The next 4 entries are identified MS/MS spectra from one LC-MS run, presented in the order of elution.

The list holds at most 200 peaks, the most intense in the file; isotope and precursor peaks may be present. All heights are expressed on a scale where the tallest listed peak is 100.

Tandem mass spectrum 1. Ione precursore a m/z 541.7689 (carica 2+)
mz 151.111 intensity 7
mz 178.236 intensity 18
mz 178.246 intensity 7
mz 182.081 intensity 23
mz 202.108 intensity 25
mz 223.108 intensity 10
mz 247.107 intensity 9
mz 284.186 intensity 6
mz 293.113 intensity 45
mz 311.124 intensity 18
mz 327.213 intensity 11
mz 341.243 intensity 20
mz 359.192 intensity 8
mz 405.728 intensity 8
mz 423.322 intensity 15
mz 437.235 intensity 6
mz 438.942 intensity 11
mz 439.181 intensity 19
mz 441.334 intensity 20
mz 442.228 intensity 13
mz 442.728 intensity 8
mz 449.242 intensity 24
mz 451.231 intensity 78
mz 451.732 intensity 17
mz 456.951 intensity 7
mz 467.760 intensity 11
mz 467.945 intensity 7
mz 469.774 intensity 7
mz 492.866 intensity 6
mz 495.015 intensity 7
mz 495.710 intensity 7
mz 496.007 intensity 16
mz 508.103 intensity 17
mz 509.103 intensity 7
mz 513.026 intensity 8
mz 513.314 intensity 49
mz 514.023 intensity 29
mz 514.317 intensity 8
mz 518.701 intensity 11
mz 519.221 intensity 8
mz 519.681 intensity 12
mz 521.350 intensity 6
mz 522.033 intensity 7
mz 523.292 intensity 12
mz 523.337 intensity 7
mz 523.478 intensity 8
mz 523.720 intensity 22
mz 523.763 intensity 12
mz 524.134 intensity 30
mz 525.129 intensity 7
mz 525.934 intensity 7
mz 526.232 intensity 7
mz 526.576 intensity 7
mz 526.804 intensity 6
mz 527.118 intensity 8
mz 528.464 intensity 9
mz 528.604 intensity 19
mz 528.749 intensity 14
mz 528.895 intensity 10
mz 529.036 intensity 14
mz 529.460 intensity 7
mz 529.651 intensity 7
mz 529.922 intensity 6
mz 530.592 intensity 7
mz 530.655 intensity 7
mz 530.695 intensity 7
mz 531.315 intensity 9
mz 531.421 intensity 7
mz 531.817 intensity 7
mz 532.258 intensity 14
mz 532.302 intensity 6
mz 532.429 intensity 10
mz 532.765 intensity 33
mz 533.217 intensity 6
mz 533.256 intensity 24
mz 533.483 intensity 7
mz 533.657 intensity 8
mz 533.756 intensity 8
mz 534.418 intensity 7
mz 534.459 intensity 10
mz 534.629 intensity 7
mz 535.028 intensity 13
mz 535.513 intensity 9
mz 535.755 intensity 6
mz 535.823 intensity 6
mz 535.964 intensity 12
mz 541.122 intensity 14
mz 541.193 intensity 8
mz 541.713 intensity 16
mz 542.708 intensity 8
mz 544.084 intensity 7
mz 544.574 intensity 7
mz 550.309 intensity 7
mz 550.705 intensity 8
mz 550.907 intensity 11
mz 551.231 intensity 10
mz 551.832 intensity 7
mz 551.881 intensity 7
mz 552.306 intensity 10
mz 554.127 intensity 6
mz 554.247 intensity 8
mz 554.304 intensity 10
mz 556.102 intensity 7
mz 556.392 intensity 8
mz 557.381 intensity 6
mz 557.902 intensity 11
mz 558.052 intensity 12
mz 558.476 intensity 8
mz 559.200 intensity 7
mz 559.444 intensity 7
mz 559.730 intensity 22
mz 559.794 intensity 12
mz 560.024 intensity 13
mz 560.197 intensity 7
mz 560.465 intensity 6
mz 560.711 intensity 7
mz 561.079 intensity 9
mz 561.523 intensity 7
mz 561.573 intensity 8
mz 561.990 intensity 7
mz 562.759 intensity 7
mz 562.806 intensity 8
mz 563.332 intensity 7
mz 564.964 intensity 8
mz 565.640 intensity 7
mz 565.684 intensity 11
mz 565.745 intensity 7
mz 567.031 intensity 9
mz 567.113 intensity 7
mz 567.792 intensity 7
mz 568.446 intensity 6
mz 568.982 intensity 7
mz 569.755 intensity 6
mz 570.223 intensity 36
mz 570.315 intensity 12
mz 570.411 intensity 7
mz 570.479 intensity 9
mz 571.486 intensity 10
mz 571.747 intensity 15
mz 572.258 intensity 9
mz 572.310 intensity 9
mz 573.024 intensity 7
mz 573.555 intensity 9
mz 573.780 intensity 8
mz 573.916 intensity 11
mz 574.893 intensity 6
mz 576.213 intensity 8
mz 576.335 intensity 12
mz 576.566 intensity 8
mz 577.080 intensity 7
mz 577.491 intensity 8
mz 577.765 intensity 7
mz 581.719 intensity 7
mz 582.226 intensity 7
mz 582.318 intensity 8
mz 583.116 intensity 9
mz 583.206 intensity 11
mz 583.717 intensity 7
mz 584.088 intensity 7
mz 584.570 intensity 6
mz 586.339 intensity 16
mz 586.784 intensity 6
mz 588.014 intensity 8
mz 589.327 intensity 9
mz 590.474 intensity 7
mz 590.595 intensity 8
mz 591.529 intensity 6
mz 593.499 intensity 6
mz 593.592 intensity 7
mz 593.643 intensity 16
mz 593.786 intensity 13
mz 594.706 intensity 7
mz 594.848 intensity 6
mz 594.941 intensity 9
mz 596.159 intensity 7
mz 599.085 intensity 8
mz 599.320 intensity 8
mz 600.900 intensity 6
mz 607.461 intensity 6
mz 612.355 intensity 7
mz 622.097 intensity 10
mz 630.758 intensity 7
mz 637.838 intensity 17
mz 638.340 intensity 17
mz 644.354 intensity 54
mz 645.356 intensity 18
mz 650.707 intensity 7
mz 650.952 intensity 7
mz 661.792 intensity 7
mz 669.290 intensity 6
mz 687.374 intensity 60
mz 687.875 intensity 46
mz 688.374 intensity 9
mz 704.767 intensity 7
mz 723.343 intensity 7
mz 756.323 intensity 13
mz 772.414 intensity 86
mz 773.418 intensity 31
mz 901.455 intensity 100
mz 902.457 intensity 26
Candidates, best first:
- RVASVMQEY (near certain, 99%)
Modified residues: none
Protein match: Proteasome subunit alpha type-2 (PSMA2, P25787)
Ions assigned: 182.081 y1; 311.124 y2; 439.181 y3; 570.223 y4; 669.290 y5; 756.323 y6; 327.213 b3; 513.314 b5; 644.354 b6; 772.414 b7; 901.455 b8; 451.231 b8 2+; 293.113 y2-H2O; 442.228 b8-H2O 2+; 532.765 precursor-H2O 2+; 533.256 precursor-NH3 2+; 442.728 b8-H2O 2+ isotope; 451.732 b8 2+ isotope; 514.317 b5 isotope; 533.756 precursor-NH3 2+ isotope; 645.356 b6 isotope; 773.418 b7 isotope; 902.457 b8 isotope

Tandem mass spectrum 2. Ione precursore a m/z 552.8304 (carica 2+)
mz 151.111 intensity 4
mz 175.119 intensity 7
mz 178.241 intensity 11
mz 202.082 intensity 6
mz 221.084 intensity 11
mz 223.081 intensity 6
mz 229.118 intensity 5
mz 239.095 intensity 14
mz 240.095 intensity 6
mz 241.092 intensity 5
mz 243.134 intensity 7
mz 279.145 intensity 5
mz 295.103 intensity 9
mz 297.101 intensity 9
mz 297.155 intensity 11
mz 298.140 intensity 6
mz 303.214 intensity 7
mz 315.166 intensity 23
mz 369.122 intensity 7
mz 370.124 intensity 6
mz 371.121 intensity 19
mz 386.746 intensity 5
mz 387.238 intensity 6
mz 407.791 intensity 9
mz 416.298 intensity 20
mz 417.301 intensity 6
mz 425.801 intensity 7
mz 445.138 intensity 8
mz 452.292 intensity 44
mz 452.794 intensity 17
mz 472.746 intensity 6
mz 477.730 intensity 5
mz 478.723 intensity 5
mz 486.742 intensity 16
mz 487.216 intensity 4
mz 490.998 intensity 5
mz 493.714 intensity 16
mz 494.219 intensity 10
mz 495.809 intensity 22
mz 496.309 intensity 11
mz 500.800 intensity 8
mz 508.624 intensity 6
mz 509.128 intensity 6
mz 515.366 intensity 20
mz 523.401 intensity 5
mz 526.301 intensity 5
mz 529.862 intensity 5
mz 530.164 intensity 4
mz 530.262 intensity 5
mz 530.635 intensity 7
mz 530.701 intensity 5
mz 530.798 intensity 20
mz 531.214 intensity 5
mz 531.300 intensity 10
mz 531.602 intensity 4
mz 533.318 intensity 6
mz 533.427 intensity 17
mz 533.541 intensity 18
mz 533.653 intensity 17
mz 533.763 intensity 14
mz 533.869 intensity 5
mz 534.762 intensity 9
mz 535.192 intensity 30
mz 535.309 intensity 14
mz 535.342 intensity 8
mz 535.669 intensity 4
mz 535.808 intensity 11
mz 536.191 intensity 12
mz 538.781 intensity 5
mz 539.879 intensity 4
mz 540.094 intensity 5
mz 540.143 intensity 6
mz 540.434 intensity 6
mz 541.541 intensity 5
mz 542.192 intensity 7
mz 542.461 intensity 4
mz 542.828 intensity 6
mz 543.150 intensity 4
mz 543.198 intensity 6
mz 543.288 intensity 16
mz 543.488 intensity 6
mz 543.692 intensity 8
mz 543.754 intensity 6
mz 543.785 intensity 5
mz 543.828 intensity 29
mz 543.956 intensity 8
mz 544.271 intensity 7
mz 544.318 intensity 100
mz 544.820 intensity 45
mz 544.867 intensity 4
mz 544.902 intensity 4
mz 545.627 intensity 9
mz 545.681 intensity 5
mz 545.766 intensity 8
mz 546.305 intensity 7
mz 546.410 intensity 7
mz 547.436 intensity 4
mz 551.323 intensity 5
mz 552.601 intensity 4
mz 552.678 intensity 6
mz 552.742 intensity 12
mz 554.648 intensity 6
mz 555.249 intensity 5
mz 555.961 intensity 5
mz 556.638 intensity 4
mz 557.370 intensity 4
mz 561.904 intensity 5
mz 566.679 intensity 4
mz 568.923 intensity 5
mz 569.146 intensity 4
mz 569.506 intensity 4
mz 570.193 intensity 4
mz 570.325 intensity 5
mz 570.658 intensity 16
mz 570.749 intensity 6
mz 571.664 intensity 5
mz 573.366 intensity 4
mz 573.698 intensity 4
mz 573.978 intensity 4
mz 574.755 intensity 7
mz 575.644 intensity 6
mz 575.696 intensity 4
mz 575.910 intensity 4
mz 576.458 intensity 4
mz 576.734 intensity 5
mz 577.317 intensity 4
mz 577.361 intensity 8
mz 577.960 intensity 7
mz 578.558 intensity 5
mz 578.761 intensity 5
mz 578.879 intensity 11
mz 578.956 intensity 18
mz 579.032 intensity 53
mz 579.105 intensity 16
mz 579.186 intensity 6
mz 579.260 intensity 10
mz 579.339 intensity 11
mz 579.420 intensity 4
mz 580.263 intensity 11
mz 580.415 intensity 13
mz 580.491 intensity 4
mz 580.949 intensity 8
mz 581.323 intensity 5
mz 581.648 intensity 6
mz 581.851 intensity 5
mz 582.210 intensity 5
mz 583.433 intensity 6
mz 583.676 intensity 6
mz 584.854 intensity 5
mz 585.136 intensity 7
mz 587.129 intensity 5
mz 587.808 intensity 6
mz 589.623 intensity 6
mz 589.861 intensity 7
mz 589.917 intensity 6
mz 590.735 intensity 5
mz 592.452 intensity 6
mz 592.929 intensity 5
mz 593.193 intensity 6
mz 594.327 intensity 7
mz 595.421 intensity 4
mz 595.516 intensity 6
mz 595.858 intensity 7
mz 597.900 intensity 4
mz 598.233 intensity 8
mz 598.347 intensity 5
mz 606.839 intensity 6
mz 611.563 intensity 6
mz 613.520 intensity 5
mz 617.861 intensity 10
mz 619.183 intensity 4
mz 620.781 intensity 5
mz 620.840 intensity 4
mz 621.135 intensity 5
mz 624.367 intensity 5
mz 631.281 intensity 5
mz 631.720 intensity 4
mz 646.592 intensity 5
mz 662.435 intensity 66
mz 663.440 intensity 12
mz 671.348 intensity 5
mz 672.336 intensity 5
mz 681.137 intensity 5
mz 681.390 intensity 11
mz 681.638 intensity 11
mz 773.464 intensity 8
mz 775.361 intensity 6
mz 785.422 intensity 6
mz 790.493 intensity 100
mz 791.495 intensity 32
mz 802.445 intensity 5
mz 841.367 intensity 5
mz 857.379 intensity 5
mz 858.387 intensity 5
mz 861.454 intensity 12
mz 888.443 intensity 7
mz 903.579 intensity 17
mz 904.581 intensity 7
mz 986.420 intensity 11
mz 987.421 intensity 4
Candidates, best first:
- NSIQFVIKR (near certain, 99%)
Modified residues: none
Protein match: General transcription factor II-I repeat domain-containing protein 1 (GTF2IRD1, Q9UHL9)
Ions assigned: 175.119 y1; 303.214 y2; 416.298 y3; 515.366 y4; 662.435 y5; 790.493 y6; 903.579 y7; 452.292 y7 2+; 495.809 y8 2+; 202.082 b2; 315.166 b3; 802.445 b7; 773.464 y6-NH3; 387.238 y6-NH3 2+; 297.155 b3-H2O; 298.140 b3-NH3; 671.348 b6-H2O; 672.336 b6-NH3; 785.422 b7-NH3; 543.828 precursor-H2O 2+; 544.318 precursor-NH3 2+; 417.301 y3 isotope; 452.794 y7 2+ isotope; 496.309 y8 2+ isotope; 544.820 precursor-NH3 2+ isotope; 663.440 y5 isotope; 791.495 y6 isotope; 904.581 y7 isotope

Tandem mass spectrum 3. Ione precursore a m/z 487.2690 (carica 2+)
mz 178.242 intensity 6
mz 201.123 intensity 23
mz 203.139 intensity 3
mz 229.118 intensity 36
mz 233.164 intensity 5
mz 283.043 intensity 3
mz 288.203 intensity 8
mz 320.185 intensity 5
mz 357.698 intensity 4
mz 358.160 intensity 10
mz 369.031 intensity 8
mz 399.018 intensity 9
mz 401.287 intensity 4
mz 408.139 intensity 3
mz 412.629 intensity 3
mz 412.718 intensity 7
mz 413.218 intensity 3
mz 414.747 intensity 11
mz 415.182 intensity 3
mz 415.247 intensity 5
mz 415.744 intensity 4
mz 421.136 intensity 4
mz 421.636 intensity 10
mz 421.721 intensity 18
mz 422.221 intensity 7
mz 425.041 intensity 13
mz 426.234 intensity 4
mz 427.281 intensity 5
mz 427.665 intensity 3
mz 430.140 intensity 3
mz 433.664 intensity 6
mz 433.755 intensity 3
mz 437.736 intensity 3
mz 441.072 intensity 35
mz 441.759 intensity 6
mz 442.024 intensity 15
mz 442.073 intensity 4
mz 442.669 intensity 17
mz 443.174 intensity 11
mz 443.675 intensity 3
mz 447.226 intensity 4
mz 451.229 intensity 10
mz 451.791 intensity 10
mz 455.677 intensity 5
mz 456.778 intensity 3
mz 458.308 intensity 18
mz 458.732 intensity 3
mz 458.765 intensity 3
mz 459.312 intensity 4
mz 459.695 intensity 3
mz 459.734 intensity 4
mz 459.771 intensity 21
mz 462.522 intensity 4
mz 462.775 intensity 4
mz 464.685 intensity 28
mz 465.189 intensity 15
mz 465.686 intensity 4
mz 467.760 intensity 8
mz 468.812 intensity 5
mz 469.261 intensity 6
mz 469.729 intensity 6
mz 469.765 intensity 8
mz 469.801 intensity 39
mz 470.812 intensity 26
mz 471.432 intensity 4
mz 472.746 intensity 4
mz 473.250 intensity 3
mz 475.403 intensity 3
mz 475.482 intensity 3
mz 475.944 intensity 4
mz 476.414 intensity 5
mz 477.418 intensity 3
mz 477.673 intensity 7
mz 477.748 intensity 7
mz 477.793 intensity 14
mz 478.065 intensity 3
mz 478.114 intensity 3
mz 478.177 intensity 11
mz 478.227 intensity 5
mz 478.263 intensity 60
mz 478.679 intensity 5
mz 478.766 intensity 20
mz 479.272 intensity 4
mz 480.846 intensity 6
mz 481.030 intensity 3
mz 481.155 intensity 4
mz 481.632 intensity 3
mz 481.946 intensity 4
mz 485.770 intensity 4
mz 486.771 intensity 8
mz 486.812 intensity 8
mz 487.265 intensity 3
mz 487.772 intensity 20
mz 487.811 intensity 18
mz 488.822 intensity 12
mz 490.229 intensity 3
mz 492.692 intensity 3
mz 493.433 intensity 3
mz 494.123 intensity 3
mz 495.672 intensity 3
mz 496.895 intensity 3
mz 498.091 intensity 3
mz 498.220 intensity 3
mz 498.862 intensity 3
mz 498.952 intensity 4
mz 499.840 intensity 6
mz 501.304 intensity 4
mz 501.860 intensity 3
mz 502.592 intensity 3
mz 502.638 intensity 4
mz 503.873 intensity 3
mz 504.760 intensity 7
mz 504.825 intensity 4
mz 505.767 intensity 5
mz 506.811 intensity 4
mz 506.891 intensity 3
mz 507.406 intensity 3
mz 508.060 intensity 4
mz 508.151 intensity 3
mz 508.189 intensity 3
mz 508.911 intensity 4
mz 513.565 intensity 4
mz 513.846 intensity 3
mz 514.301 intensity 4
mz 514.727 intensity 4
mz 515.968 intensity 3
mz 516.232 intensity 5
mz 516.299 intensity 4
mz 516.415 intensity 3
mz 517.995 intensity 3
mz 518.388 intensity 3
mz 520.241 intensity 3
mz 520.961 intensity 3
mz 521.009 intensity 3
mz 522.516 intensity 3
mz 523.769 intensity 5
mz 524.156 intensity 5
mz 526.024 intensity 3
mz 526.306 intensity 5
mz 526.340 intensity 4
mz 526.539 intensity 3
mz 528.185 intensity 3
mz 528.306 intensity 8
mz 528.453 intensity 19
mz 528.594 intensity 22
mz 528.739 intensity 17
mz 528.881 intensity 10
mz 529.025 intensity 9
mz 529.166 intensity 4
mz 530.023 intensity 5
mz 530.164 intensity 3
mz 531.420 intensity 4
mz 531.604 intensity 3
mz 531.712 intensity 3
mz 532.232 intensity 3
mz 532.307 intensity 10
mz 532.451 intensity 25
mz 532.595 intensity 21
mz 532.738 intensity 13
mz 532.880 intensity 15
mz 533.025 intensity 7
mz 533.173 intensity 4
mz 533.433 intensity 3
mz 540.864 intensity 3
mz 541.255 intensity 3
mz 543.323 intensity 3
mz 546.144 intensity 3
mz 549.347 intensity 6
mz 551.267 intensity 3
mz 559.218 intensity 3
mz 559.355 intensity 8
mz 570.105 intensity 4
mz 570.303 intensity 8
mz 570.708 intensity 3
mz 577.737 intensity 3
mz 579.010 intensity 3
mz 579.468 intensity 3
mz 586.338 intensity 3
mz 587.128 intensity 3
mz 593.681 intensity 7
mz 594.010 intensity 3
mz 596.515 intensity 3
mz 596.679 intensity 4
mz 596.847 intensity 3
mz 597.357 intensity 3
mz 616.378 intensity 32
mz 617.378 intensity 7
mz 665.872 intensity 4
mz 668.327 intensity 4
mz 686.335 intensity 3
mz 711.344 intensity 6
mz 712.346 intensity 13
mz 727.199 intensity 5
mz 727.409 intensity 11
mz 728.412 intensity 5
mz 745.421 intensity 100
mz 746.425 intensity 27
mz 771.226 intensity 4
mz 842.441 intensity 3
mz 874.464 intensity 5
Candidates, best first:
- VEEGTGLRL (near certain, 99%)
Modified residues: none
Protein match: Plectin (PLEC, Q15149)
Ions assigned: 288.203 y2; 401.287 y3; 458.308 y4; 559.355 y5; 616.378 y6; 745.421 y7; 874.464 y8; 437.736 y8 2+; 229.118 b2; 358.160 b3; 415.182 b4; 516.232 b5; 686.335 b7; 842.441 b8; 421.721 b8 2+; 727.409 y7-H2O; 498.220 b5-H2O; 668.327 b7-H2O; 412.718 b8-H2O 2+; 201.123 a2; 478.263 precursor-H2O 2+; 413.218 b8-H2O 2+ isotope; 422.221 b8 2+ isotope; 459.312 y4 isotope; 478.766 precursor-H2O 2+ isotope; 479.272 precursor-H2O 2+ 2nd isotope; 617.378 y6 isotope; 728.412 y7-H2O isotope; 746.425 y7 isotope

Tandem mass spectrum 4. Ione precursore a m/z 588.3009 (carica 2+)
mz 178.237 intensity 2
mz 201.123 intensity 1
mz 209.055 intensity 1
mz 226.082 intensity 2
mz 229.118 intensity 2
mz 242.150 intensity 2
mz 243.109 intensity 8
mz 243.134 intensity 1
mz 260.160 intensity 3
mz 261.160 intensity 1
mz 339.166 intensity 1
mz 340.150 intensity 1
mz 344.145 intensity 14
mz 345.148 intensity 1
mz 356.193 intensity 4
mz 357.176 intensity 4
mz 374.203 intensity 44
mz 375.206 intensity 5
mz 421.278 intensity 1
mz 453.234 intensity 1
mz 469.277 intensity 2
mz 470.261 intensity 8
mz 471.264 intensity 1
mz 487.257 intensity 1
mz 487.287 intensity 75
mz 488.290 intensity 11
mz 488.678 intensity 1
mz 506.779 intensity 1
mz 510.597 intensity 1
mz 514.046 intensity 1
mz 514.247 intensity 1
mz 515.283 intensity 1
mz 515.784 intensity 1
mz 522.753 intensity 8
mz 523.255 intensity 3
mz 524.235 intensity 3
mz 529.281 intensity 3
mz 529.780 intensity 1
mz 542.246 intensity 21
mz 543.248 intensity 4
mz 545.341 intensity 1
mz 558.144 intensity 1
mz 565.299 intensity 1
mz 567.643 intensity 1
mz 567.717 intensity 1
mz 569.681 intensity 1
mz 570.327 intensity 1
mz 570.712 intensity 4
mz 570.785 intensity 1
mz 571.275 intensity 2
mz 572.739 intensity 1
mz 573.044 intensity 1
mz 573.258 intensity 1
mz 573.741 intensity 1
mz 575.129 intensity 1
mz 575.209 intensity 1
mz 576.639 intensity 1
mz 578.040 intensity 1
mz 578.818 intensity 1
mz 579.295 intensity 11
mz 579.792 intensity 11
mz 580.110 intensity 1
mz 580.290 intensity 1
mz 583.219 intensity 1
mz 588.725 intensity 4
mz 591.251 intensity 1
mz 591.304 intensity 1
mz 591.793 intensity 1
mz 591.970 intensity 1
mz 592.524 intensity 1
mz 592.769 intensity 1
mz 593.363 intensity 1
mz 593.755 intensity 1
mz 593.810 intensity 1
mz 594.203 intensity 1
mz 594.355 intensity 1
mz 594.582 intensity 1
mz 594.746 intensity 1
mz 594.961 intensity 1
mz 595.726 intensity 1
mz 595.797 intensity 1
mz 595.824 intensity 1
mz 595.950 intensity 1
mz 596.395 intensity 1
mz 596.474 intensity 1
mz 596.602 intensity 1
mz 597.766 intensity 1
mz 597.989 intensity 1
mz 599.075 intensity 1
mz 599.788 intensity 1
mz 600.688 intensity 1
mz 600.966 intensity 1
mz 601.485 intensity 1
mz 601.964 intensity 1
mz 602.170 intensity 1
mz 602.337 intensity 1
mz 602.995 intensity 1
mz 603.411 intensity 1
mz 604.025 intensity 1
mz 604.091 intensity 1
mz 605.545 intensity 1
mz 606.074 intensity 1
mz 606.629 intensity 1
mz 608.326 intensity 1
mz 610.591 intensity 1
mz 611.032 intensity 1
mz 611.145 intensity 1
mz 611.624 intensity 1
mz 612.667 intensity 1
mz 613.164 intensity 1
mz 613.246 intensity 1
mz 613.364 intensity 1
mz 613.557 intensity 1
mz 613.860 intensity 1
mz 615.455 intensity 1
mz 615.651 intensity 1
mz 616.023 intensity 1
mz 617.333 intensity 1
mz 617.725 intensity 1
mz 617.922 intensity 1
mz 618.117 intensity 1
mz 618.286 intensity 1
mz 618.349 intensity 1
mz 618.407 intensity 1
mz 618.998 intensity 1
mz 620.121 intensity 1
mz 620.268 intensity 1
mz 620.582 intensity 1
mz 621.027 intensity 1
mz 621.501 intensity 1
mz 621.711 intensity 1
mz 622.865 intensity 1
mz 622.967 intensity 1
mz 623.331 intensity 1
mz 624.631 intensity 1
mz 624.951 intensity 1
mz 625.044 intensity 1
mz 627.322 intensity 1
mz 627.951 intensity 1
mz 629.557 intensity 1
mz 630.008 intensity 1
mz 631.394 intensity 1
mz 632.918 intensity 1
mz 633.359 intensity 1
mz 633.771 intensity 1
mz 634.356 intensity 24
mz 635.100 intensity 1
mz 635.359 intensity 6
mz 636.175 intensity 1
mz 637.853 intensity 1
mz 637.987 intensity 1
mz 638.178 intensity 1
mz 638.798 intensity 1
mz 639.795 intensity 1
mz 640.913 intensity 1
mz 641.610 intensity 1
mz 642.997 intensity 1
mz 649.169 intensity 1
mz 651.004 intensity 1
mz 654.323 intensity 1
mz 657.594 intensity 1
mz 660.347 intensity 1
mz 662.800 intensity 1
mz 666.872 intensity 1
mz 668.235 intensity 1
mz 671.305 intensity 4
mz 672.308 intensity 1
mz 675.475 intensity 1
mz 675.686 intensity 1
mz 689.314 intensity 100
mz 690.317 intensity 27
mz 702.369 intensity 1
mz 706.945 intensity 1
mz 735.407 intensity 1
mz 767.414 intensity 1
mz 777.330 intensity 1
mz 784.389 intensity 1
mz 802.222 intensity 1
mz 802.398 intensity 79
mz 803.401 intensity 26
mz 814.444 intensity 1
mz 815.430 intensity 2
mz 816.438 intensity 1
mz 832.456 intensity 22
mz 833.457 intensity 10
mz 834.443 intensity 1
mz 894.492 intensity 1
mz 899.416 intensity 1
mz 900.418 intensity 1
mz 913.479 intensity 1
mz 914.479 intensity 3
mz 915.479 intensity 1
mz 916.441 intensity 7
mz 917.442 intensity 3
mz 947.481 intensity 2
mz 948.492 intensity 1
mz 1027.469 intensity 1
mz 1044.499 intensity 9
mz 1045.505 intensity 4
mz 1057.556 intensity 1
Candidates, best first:
- VEDPTFLNQL (near certain, 99%)
Modified residues: none
Protein match: Cytoplasmic dynein 1 heavy chain 1 (DYNC1H1, Q14204)
Ions assigned: 260.160 y2; 374.203 y3; 487.287 y4; 634.356 y5; 735.407 y6; 832.456 y7; 947.481 y8; 229.118 b2; 344.145 b3; 542.246 b5; 689.314 b6; 802.398 b7; 916.441 b8; 1044.499 b9; 242.150 y2-H2O; 243.134 y2-NH3; 356.193 y3-H2O; 357.176 y3-NH3; 469.277 y4-H2O; 470.261 y4-NH3; 617.333 y5-NH3; 814.444 y7-H2O; 815.430 y7-NH3; 524.235 b5-H2O; 671.305 b6-H2O; 784.389 b7-H2O; 899.416 b8-NH3; 1027.469 b9-NH3; 201.123 a2; 514.247 a5; 579.295 precursor-H2O 2+; 243.109 internal NQ; 261.160 internal FL; 345.148 b3 isotope; 375.206 y3 isotope; 471.264 y4-NH3 isotope; 488.290 y4 isotope; 543.248 b5 isotope; 579.792 precursor-H2O 2+ isotope; 580.290 precursor-H2O 2+ 2nd isotope; 635.359 y5 isotope; 672.308 b6-H2O isotope; 690.317 b6 isotope; 803.401 b7 isotope; 816.438 y7-NH3 isotope; 833.457 y7 isotope; 900.418 b8-NH3 isotope; 917.442 b8 isotope; 948.492 y8 isotope; 1045.505 b9 isotope

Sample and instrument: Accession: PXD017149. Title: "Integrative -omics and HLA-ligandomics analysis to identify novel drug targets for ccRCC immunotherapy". Source species: Homo sapiens. Sample details: material: kidney tumor tissue; clinical group: clear cell renal cell carcinoma. Protease treatment was omitted before the peptides were measured. How were the spectra acquired? On LTQ Orbitrap, using CID.